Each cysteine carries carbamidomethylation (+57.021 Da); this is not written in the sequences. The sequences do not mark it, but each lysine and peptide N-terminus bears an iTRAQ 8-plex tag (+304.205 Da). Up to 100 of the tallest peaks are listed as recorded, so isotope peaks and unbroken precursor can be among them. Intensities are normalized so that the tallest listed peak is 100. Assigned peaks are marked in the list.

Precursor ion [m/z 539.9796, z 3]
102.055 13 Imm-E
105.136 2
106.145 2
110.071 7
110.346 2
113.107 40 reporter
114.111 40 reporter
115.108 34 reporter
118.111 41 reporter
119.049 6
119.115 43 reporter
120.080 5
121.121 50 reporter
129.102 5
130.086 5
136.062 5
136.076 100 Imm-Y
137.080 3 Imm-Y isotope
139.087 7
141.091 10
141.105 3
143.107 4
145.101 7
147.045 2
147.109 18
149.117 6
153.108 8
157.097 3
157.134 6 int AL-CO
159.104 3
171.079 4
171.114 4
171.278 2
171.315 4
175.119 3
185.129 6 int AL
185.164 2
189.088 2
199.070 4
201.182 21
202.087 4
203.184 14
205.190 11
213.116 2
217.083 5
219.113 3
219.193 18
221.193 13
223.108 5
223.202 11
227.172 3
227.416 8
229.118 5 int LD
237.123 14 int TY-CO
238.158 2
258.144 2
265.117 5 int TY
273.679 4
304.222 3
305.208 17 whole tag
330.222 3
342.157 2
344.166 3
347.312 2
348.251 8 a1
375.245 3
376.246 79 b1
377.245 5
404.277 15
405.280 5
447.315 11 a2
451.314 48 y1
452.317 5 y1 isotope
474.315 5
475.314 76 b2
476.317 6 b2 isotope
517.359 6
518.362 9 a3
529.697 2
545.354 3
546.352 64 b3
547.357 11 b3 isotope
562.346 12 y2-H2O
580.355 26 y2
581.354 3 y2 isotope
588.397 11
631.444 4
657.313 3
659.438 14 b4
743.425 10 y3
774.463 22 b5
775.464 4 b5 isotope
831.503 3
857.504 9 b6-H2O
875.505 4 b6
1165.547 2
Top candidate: AVALDTYEK
Confidence: 99%
Molecular formula: C59[13C]14H120N16[15N]2O22
Error: -4.0 ppm
Share of listed intensity explained: 71%
Bond coverage: 8 of 8
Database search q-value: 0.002

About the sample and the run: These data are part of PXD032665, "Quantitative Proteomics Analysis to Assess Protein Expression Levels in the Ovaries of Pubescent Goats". The biological material was derived from Capra hircus. Experimental condition: strain: Anhui white goat; material: ovary; itraq mix: prepubertal and pubertal ovaries. Protease for the digest: trypsin. Spectra from Q Exactive HF.